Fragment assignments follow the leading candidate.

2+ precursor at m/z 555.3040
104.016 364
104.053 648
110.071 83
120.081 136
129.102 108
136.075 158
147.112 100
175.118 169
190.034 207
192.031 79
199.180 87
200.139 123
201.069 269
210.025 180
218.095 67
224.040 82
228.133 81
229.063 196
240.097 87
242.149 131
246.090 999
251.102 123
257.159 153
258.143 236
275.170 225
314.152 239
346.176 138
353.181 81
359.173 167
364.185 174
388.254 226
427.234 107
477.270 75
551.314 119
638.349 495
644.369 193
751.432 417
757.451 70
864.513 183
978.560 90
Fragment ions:
mz,ion
147.11,y1 +K
275.17,y2 +Q
388.25,y3 +L
551.31,y4 +Y
638.35,y5 +S
751.43,y6 +L
864.51,y7 +I
978.56,y8 +N
246.09,b2 +MN
359.17,b3 +I
129.10,y1-H2O
257.16,y2-H2O
258.14,y2-NH3
229.06,b2-NH3
218.10,a2
200.14,int. NI-CO
228.13,int. NI
242.15,int. LQ
251.10,int. SY
346.18,int. LSY-H2O
364.19,int. LSY
477.27,int. ILSY
104.05,Imm-M
136.08,Imm-Y
Assignment: MNILSYLQK, probability 99%
Elemental formula: C50H84N12O14S
Calculated monoisotopic mass: 1108.5951 Da
Error: -1.5 ppm
Share of listed intensity explained: 69%
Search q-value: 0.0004

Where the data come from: The protein sample was treated with trypsin for digestion. Acquisition instrument: Q Exactive HF.